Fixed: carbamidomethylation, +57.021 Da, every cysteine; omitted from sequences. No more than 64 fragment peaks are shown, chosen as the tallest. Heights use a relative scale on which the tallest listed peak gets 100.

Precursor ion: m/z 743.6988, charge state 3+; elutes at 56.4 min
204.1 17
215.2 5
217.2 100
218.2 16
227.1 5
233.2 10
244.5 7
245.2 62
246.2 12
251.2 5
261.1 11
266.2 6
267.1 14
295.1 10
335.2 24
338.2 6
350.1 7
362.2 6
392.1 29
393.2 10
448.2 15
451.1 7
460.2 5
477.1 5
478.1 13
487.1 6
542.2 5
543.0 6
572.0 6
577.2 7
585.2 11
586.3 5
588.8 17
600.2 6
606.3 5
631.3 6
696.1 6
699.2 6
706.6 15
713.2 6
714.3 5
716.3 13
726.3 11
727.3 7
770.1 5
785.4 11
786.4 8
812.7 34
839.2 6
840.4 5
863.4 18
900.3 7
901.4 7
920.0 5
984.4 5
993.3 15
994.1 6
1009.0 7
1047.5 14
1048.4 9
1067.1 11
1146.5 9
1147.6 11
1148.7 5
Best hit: PFFLTPDHQVFDAEHLMGK
Certainty: very strong
Mods: none | Elemental formula: C104H149N25O28S | Theoretical neutral mass: 2228.0725 Da | Error: +0.9 ppm | Intensity explained: 57% | Bonds covered: 14 of 18 | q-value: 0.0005 | Protein match: Inosine-5'-monophosphate dehydrogenase (guaB, P21879) | Species: Bacillus subtilis | Peptide ends: one end was not made by the enzyme | Order taken from the database: P1-F2, P6-D7, A13-E14, G18-K19
Annotated peaks:
  204.1 y2
  335.2 y3
  448.2 y4
  585.2 y5
  785.4 y7
  900.3 y8
  1047.5 y9
  1146.5 y10
  706.6 y12^2
  812.7 y14^2
  863.4 y15^2
  993.3 y17^2
  245.2 b2
  392.1 b3
  606.3 b5
  478.1 b8^2
  227.1 b2-H2O
  217.2 a2
  393.2 b3 13C
  586.3 y5 13C
  1048.4 y9 13C

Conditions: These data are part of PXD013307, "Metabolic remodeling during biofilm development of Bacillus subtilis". The biological material was derived from Bacillus subtilis subsp. subtilis NCIB 3610 = ATCC 6051 = DSM 10. Proteins were digested with trypsin. The technique used to fragment the peptides was HCD. Fragments were measured at unit resolution, so match them within 0.5 m/z.